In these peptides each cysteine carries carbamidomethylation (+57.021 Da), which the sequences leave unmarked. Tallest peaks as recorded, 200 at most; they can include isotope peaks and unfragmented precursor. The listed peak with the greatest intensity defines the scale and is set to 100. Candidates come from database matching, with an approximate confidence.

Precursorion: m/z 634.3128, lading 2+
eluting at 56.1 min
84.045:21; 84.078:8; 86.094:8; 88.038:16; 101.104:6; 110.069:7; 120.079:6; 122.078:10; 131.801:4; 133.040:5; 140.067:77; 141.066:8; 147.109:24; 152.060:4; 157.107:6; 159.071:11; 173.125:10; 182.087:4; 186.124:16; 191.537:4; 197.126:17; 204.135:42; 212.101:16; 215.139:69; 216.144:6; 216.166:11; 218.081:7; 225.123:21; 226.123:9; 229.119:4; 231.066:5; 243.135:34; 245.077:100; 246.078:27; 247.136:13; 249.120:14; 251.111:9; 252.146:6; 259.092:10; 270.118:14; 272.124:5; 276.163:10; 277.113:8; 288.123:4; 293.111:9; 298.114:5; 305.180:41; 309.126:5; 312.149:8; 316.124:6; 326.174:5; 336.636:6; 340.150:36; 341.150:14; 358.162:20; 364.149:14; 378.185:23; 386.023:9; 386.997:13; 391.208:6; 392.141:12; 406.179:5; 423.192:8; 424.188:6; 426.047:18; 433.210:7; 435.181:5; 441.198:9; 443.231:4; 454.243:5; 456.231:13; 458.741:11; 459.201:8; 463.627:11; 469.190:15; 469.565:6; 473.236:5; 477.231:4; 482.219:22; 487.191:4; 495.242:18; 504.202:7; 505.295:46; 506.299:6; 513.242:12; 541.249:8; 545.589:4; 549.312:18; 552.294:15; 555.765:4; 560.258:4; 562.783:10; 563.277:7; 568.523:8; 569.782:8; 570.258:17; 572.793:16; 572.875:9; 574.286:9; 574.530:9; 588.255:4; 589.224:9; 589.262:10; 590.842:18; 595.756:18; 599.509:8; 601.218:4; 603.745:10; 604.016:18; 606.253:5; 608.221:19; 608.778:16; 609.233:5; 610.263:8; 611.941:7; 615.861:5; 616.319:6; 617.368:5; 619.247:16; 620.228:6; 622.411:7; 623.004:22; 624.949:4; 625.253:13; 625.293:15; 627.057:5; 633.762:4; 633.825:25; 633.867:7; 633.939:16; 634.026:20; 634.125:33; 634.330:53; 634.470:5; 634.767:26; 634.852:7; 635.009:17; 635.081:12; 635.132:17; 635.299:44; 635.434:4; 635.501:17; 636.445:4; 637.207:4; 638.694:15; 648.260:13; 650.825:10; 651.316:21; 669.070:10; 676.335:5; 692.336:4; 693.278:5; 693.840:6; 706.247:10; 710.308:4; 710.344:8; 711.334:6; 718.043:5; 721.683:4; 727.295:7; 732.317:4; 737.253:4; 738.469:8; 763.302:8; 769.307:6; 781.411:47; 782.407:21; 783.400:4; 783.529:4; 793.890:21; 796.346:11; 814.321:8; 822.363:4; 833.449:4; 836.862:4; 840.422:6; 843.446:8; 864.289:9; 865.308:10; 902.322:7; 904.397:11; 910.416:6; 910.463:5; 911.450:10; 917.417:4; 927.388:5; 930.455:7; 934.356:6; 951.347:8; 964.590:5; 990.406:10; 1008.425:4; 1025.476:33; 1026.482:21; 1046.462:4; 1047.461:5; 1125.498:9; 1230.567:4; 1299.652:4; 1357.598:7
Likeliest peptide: EIDEFESITGK
Probability: 99%
Formula: C55H86N12O22; Share of listed intensity explained: 25%; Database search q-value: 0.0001; Neutral mass: 1266.611 Da
What each peak is: 204.135 y2, 305.180 y3, 505.295 y5, 781.411 y7, 391.208 y7^2+, 910.463 y8, 1025.476 y9, 513.242 y9^2+, 569.782 y10^2+, 243.135 b2, 358.162 b3, 763.302 b6, 186.124 y2-H2O, 616.319 y6-H2O, 225.123 b2-H2O, 340.150 b3-H2O, 469.190 b4-H2O, 1046.462 b9-H2O, 215.139 a2, 625.293 prec-H2O^2+, 364.149 FES internal, 477.231 FESI internal, 84.045 imm. E-H2O, 86.094 imm. L/I, 88.038 imm. D, 120.079 imm. F, 216.144 a2 13C, 341.150 b3-H2O 13C, 506.299 y5 13C, 1026.482 y9 13C

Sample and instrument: The biological source of the sample is Haloferax mediterranei ATCC 33500. Recorded for this sample: strain: R-4 (ATCC 33500); material: membrane fraction (detergent micelles); genotype: wild type; treatment: anaerobic with 50 mM nitrate (denitrifying); time: 6 days anaerobic incubation; medium: 20% salt water with 0.5% yeast extract; extract: Triton X-100 solubilised membrane proteins; method: reversed-phase peptide LC, positive ESI QTOF, Auto MS/MS. Digested with trypsin. The peptide ions were fragmented by CID.